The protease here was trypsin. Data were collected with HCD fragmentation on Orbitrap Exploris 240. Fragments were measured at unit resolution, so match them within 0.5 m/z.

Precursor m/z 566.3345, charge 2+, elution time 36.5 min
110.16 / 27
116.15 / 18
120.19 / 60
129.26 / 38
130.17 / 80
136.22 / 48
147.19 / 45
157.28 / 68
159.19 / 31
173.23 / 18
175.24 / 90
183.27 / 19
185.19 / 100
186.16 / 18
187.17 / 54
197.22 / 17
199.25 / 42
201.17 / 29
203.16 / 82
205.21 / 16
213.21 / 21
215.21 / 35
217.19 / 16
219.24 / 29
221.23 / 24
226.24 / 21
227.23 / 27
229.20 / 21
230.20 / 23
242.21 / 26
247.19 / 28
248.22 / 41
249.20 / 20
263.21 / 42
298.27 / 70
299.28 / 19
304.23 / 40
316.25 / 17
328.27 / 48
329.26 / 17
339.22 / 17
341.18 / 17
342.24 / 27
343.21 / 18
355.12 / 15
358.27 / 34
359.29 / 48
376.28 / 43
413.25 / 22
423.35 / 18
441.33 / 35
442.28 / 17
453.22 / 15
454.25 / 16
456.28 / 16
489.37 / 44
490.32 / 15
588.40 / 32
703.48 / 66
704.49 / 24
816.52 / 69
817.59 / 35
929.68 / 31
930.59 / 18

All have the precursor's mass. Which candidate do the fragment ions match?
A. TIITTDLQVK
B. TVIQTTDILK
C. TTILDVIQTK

C, i.e. TTILDVIQTK. Ion types: b and y; matched: 4 for A, 3 for B and 10 for C.

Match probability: 0.99
Annotated peaks: 147.19: y1, 248.22: y2, 376.28: y3, 489.37: y4, 588.40: y5, 703.48: y6, 816.52: y7, 929.68: y8, 203.16: b2, 316.25: b3, 230.20: y2-H2O, 185.19: b2-H2O, 298.27: b3-H2O, 175.24: a2, 490.32: y4 iso1, 704.49: y6 iso1, 817.59: y7 iso1, 930.59: y8 iso1